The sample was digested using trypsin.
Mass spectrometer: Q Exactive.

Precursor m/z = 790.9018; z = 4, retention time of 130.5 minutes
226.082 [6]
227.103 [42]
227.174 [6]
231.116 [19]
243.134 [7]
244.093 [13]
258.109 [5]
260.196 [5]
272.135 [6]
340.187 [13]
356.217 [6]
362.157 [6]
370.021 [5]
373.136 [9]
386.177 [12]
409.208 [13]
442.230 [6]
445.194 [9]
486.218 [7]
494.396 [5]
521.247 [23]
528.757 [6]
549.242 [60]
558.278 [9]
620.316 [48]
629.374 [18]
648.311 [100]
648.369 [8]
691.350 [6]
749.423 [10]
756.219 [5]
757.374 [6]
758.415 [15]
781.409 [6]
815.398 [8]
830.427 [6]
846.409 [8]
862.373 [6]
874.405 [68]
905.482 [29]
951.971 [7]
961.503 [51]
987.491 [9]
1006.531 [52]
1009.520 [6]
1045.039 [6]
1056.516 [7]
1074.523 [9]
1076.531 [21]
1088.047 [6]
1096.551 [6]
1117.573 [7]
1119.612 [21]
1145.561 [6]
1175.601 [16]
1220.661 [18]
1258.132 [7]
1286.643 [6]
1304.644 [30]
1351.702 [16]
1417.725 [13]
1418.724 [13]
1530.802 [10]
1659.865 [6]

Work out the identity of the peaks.
260.20 -> y2; 648.37 -> y5; 749.42 -> y6; 961.50 -> y8; 1076.53 -> y9; 1175.60 -> y10; 1304.64 -> y11; 1417.73 -> y12; 1530.80 -> y13; 1659.87 -> y14; 830.43 -> y14++; 951.97 -> y16++; 272.14 -> b2; 386.18 -> b3; 549.24 -> b4; 648.31 -> b5; 874.41 -> b7; 987.49 -> b8; 1074.52 -> b9; 1145.56 -> b10; 1286.64 -> y11-H2O; 1056.52 -> b9-H2O; 528.76 -> b9-H2O++; 521.25 -> a4; 620.32 -> a5; 846.41 -> a7; 227.10 -> int PE; 227.17 -> int LI; 243.13 -> int EI; 244.09 -> int DQ; 258.11 -> int QE; 340.19 -> int PEI; 356.22 -> int ELI; 373.14 -> int DQE; 442.23 -> int PDTK; 486.22 -> int LDQE; 1418.72 -> y12 isotope

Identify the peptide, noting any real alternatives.
  RDNYVPEISALDQELIEVDPDTKEMLK, secure